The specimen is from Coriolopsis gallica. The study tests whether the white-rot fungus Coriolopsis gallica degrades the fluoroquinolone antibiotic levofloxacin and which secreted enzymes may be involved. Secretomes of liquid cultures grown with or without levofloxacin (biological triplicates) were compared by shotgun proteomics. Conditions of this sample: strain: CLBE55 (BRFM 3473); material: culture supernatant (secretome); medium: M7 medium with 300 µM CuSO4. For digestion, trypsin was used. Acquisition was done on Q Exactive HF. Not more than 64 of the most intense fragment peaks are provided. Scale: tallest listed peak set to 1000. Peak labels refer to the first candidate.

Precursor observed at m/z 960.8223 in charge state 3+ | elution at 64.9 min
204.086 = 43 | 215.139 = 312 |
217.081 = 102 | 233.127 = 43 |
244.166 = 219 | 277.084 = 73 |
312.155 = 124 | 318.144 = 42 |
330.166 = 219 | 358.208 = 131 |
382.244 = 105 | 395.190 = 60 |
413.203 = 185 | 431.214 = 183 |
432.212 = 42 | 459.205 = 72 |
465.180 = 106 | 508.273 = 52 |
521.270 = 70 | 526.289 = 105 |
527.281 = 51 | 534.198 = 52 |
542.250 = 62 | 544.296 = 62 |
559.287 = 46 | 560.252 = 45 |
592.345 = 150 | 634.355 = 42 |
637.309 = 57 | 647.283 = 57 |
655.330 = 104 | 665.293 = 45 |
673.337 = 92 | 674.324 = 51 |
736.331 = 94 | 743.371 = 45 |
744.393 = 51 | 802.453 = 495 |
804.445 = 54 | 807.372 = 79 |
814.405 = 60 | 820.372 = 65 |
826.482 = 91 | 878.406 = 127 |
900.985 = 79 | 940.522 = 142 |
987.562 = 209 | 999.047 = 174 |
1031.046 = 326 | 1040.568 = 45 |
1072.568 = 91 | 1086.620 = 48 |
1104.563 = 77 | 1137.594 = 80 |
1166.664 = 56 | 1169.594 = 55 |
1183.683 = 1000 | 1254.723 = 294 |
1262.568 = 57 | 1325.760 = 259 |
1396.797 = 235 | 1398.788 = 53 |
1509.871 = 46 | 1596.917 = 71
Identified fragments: b2+ = 217.081, b3+ = 330.166, b9+ = 1072.568, b15++ = 900.985, y7-NH3+ = 820.372, b3-H2O+ = 312.155
Candidate sequences:
1. SEISELRRTMQNLEIELQSQLSM[Oxidation]K with an M+1 precursor	30%
2. SEISELRRTM[Oxidation]QNLEIELQSQLSMK with an M+1 precursor	15%
3. SEISELRRTM[Oxidation]QN[Deamidated]LEIELQSQLSMK	10%
4. other	45%